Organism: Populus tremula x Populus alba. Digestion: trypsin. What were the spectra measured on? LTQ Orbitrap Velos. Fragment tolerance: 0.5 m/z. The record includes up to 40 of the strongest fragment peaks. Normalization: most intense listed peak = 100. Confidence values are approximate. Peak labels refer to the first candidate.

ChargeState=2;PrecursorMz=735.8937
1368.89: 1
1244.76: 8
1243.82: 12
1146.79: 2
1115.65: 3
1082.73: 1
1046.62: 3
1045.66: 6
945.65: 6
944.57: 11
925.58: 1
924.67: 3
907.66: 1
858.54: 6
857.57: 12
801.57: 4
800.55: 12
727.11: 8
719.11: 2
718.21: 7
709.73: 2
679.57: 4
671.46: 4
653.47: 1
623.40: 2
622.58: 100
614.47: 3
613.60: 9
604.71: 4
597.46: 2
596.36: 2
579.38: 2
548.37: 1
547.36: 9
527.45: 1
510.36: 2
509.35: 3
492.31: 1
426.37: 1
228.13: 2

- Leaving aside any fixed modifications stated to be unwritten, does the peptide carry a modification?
  None to report.

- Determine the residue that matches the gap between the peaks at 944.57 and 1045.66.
  The distance between the peaks is 101.09, which fits the residue mass of threonine (T), 101.05.

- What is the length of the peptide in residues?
  Residues: 15.

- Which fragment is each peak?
  y5 547.36
y8 +PGV 800.55
y9 +G 857.57
y10 +S 944.57
y11 +T 1045.66
y12 +T 1146.79
y13 +P 1243.82
y13(2+) 622.58
y14(2+) +N 679.57
b2 +IN 228.13
b4 +PT 426.37
b7 +TSG 671.46
b10 +PGV 924.67
b12 +SA 1082.73
y13-H2O(2+) 613.60
b5-H2O 509.35
b6-H2O 596.36
b7-H2O 653.47
p-H2O(2+) 727.11
y5 iso1 548.37
y8 iso1 801.57
y9 iso1 858.54
b10 iso1 925.58
y10 iso1 945.65
y11 iso1 1046.62
y13 iso1 1244.76

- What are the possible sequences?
  INPTTSGPGVSALEK
Confidence: 0.99

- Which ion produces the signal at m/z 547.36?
  The m/z 547.36 peak is y5, meaning the last 5 residues (SALEK), charge 1+.